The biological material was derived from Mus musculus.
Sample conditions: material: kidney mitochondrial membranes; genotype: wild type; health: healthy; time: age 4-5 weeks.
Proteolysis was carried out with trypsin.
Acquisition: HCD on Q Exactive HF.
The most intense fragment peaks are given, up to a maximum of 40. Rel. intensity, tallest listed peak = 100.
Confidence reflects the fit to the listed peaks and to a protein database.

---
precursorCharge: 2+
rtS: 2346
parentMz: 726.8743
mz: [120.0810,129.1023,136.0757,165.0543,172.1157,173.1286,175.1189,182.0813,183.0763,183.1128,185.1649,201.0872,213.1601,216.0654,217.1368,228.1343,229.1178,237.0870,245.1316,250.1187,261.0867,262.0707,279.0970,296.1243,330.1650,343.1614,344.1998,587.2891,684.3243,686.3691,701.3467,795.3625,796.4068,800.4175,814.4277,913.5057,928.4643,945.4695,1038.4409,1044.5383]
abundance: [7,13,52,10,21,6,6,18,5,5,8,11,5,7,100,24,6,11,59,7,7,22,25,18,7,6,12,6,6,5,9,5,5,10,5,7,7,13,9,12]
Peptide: MLVQDKTEVLNY, 99%
Modified residues: none | Theoretical neutral mass: 1451.7330 Da | Explained intensity: 64% | Bond coverage: 7 of 11 | Protein match: NADH dehydrogenase [ubiquinone] 1 alpha subcomplex subunit 10, mitochondrial (Ndufa10, Q99LC3) | Species: Mus musculus | Precursor neutral mass: 1451.734 Da | Order not shown by the fragments: M1-L2, Q4-D5, K6-E8
Labelled peaks: 136.0757 -> imm. Y; 182.0813 -> y1; 185.1649 -> int LV-CO; 213.1601 -> int LV; 217.1368 -> a2; 228.1343 -> int VQ; 229.1178 -> int EV; 245.1316 -> b2; 279.0970 -> y2-NH3; 296.1243 -> y2; 330.1650 -> int TEV; 343.1614 -> int VQD; 344.1998 -> b3; 587.2891 -> b5; 945.4695 -> b8; 1044.5383 -> b9